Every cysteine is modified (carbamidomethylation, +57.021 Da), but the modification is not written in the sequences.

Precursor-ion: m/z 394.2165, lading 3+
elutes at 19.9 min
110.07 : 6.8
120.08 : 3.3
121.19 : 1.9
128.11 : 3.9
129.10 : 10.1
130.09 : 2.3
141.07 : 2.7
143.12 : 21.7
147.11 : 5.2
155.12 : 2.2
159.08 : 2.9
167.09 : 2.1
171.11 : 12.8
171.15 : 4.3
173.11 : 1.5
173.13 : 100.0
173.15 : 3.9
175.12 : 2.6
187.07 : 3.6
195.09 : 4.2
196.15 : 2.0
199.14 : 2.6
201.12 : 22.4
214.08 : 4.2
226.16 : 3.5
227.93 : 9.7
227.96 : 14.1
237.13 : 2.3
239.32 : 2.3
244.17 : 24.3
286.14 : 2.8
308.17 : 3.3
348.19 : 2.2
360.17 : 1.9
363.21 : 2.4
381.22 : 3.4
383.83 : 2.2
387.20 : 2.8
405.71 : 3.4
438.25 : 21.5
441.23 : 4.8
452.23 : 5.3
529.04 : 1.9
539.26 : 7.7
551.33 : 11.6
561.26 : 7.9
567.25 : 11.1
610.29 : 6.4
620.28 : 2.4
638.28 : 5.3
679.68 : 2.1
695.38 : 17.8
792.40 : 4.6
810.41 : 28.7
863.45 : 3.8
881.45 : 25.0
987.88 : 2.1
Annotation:
147.11	y1
244.17	y2
381.22	y3
438.25	y4
551.33	y5
695.38	y7
348.19	y7++
810.41	y8
405.71	y8++
881.45	y9
441.23	y9++
201.12	b2
129.10	y1-H2O
130.09	y1-NH3
226.16	y2-H2O
363.21	y3-H2O
792.40	y8-H2O
863.45	y9-H2O
173.13	a2
143.12	int. VA-CO
159.08	int. AD-CO
167.09	int. GH-CO
171.11	int. VA
171.15	int. VV-CO
187.07	int. AD
195.09	int. GH
199.14	int. VV
286.14	int. VAD
308.17	int. LGH
110.07	immonium H
Peptide: TVVADGSLGHPK [99%]
PTMs: none
Theoretical neutral mass: 1179.6248 Da
Mass error: +2.4 ppm
Share of listed intensity explained: 76%
Bonds covered: 9 of 11
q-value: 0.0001
Taxon: Mus musculus
Neutral mass: 1179.628 Da

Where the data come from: Organisms in this study: Mus musculus and Heterocephalus glaber. The sample: extract: in-gel tryptic digest. Digestion enzyme: trypsin. Fragmentation by HCD; spectra measured on Orbitrap Exploris 480.